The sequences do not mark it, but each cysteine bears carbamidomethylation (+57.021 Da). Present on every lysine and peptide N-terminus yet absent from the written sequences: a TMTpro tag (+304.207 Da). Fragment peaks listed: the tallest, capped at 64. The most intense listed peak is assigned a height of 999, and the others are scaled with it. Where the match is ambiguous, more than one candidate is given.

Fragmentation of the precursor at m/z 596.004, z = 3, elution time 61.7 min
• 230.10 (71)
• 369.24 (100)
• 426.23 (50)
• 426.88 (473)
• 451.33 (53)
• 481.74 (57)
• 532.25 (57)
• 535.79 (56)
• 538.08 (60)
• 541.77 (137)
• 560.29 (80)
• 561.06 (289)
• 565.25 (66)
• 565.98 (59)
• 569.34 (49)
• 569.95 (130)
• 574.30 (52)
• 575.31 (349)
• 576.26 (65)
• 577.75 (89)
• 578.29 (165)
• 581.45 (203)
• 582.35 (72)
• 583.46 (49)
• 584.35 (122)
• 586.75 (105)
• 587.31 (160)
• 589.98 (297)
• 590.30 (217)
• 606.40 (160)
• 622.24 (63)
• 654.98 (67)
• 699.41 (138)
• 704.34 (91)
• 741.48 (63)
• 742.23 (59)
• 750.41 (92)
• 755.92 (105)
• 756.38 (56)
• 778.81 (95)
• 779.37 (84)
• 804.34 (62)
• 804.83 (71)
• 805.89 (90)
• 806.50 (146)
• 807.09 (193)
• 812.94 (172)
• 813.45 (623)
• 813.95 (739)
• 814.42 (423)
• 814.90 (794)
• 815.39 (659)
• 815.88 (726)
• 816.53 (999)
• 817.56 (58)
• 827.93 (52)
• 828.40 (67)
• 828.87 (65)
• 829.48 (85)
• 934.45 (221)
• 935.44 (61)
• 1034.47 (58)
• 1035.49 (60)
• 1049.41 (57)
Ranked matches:
* KDTEEWLTR [near certain]
Chemical formula: C67[13C]14H130N16[15N]4O24 | Monoisotopic mass: 1784.9918 Da | Intensity explained: 21% | Bonds covered: 7 of 8 | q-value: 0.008 | Source protein: Polynucleotide kinase PNKP phosphatase domain-containing protein (KY5_7462, A0A291QKX8) | Protein's organism: Streptomyces formicae | Order taken from the database: T3-E4
Peak annotations:
- b1 2+, 369.24
- b2 2+, 426.88
- b4 2+, 541.77
- y4, 575.31
- y4 13C, 576.26
- prec-H2O 3+, 589.98
- b5 2+, 606.40
- b6 2+, 699.41
- y5, 704.34
- b7 2+, 755.92
- b8 2+, 806.50
- y7, 934.45
- y7 13C, 935.44
- y8, 1049.41

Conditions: Origin (species): Streptomyces formicae. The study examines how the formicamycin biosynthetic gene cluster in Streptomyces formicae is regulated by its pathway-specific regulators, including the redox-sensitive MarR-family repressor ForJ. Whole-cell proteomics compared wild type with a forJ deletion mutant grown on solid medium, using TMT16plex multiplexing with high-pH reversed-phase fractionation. The sample: material: whole-cell biomass; medium: SFM agar; time: 5 days growth. Cleaved with trypsin. The fragmentation method was CID, and the measurements were made on Orbitrap Eclipse. Fragment masses are of low resolution, good to about 0.5 m/z.